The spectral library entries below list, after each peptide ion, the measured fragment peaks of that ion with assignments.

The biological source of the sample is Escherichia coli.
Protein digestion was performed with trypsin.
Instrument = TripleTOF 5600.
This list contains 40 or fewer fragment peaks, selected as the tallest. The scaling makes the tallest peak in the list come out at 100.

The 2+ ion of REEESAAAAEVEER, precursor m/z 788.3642
102.055 15 E immonium
175.120 24 y1
227.100 15
241.128 22
304.167 81 y2
316.148 15
371.199 15
398.179 15
522.725 15 b10++
527.202 22 b4-NH3
532.277 54 y4
544.235 15 b4
613.234 54
631.276 15 b5
661.322 15 y5
779.368 37 prec-H2O++
779.852 74 prec-NH3++
779.889 44
785.357 31
785.909 61
803.412 30
844.373 44 b8
887.425 37 a9
915.398 24 b9
945.479 15 y9
1027.429 24 b10-NH3
1032.499 15 y10
1044.445 59 b10
1044.509 52
1126.531 15
1143.481 30
1143.561 30
1161.537 37 y11
1244.576 24 a12
1272.568 100 b12
1290.571 22 y12
1373.616 22 a13
1401.617 39 b13
1573.374 23
1578.884 17
How sure: 99%

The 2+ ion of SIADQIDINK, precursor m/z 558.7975
86.094 21 L/I immonium
97.026 21
112.049 17
136.059 61
152.056 50
173.130 50 a2
201.124 38 b2
231.095 12
261.157 17 y2
272.165 18 b3
308.180 17
312.044 8
315.124 17
328.622 9
330.061 8
345.132 8
349.076 8
373.181 8
374.241 8 y3
414.698 8
419.230 8
450.241 9
487.891 42
489.263 25 y4
518.286 12
530.741 12
615.342 50
730.383 33
730.425 29
743.376 10
844.415 9
845.444 42 y7
846.381 25
899.441 21 y8-NH3
916.442 46
916.487 100 y8
916.533 17
1027.470 8
1060.464 13
1287.532 8
How sure: 99%